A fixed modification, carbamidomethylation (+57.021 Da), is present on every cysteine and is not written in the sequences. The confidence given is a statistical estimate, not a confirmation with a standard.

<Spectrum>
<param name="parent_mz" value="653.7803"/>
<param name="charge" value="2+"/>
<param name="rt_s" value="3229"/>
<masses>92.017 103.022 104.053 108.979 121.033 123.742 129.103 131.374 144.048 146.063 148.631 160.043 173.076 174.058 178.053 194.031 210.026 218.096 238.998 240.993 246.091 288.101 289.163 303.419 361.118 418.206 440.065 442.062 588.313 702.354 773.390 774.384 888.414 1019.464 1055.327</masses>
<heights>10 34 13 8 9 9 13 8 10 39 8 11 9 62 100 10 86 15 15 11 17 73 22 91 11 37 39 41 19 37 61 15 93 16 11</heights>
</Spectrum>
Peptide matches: {"[Acetyl]-MNMDANAVENR": "99%"}
PTMs: acetylation on the N-terminus; Elemental formula: C50H83N17O20S2; Calculated monoisotopic mass: 1305.5442 Da; Precursor mass error: +1.4 ppm; Matched intensity: 49%; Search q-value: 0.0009
Annotation:
y2 289.163
y3 418.206
y5 588.313
y6 702.354
y7 773.390
y8 888.414
y9 1019.464
b1 174.058
b2 288.101
a1 146.063
internal NM-CO 218.096
internal NM 246.091
internal NMD 361.118
imm M 104.053

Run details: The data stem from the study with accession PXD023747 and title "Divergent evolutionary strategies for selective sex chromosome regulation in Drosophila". This sample is of Drosophila virilis origin. Conditions of this sample: treatment: FLAG-only control pull-down; extract: anti-FLAG affinity purification, on-bead tryptic digest. The digestion used trypsin. The fragmentation method was HCD, and the measurements were made on Q Exactive HF.